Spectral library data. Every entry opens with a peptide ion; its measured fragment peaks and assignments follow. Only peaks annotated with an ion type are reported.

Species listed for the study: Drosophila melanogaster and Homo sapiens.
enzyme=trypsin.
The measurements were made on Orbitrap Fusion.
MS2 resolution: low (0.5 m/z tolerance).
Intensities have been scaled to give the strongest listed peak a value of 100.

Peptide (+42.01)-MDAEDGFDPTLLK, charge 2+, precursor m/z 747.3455
120.09 8 immonium F
129.15 10 y1-H2O
130.08 10 y1-NH3
146.05 15 a1
147.09 27 y1
174.03 39 b1
260.18 25 y2
289.07 94 b2
332.08 16 a3
360.07 51 b3
361.05 9 b3 iso1
373.22 15 y3
489.12 14 b4
571.29 100 y5
572.23 29 y5 iso1
661.05 10 b6 or y12++
686.25 31 y6
687.30 8 y6 iso1
833.32 17 y7
890.43 44 y8
891.38 14 y8 iso1
1005.43 61 y9
1006.41 28 y9 iso1
1116.44 10 y10-H2O
1134.42 24 y10
1135.42 11 y10 iso1
Estimated confidence: 0.99